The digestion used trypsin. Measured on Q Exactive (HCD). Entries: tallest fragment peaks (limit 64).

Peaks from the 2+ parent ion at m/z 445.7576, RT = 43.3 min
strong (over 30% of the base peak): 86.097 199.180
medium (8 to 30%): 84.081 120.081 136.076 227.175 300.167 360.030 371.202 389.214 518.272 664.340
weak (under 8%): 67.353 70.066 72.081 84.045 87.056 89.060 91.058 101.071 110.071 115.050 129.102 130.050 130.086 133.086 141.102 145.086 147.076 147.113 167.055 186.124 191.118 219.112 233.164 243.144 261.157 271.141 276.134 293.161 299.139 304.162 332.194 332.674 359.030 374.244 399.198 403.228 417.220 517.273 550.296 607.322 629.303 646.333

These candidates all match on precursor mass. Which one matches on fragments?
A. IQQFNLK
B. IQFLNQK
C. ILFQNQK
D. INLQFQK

C.

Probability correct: 90%
Fragment matches:
84.045  immonium Q-17
84.081  immonium K-17
86.097  immonium L/I
87.056  immonium N
101.071  immonium Q
120.081  immonium F
129.102  y1-18
130.086  y1-17
147.113  y1
199.180  a2
227.175  b2
233.164  LF-28 internal
261.157  LF internal
276.134  FQ internal
332.674  y5(2+)
371.202  y3-18
374.244  b3
389.214  y3
517.273  y4
664.340  y5